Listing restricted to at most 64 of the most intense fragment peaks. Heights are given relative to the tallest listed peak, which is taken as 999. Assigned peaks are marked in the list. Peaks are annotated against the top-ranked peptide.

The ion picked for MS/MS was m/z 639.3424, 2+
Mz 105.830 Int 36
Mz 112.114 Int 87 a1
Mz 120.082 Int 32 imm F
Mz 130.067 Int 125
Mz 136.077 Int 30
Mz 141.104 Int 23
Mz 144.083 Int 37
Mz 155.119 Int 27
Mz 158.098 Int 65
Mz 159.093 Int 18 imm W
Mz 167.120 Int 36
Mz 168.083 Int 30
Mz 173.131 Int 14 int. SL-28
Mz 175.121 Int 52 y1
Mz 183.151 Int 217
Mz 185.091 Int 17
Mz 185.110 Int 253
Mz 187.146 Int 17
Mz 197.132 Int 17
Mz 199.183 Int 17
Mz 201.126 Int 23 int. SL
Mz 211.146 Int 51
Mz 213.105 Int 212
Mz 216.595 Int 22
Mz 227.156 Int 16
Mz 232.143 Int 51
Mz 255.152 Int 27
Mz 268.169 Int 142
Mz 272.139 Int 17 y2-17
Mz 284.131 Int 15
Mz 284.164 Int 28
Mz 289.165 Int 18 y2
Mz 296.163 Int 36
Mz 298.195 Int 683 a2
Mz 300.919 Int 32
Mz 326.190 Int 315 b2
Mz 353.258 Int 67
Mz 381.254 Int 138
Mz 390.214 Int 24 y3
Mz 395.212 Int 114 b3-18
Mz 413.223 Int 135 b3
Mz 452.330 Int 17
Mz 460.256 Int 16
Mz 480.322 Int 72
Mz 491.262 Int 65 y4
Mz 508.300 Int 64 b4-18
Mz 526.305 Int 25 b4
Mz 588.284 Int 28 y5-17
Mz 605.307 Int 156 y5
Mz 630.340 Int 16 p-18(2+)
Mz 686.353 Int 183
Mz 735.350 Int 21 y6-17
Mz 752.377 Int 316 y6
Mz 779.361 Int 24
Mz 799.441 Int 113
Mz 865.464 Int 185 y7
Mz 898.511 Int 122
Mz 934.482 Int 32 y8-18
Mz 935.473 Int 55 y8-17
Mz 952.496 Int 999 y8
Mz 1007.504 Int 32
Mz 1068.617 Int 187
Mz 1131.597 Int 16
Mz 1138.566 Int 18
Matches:
#1 [+26.0157]-LWSLFNTTNR	0.85
Mods: an acetaldehyde adduct on the N-terminus | Monoisotopic mass: 1276.6564 Da | Bonds covered: 8 of 9 | Residues the ladder does not order: L1-W2

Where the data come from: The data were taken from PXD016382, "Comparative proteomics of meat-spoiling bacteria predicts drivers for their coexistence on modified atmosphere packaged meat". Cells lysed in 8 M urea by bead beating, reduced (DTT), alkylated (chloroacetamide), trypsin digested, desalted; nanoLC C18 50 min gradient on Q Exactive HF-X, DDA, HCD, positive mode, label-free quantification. Conditions of this sample: material: bacterial cells; medium: meat simulation medium; time: exponential growth phase. Proteins were subjected to digestion with trypsin. Setup: Q Exactive HF-X, HCD.